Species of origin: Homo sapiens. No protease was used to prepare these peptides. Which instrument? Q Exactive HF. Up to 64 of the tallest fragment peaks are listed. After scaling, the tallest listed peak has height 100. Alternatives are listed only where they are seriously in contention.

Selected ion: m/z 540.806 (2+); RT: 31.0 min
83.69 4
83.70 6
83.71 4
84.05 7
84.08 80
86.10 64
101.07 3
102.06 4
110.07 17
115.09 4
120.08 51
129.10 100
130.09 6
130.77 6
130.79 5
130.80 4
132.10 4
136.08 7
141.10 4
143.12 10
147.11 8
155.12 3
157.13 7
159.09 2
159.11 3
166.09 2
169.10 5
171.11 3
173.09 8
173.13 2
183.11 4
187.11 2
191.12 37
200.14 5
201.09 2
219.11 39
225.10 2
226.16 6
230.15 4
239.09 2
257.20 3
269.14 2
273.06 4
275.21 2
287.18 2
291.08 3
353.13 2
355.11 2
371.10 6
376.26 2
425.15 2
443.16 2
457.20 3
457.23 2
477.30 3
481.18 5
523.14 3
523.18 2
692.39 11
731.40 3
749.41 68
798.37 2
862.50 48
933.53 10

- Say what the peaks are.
  147.11 is y1 +K, 275.21 is y2 +K, 376.26 is y3 +T, 477.30 is y4 +T, 692.39 is y6 +SQ, 749.41 is y7 +G, 862.50 is y8 +I, 933.53 is y9 +A, 219.11 is b2 +FA, 129.10 is y1-18, 130.09 is y1-17, 257.20 is y2-18, 731.40 is y7-18, 191.12 is a2, 143.12 is int(IG-28), 171.11 is int(IG), 230.15 is int(TK), 84.05 is imm(Q-17), 84.08 is imm(K-17), 86.10 is imm(L/I), 101.07 is imm(Q), 120.08 is imm(F)

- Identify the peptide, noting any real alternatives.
  - FAIGSQTTKK 0.99

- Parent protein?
  PEST proteolytic signal-containing nuclear protein (PCNP, Q8WW12), residues 73 to 82.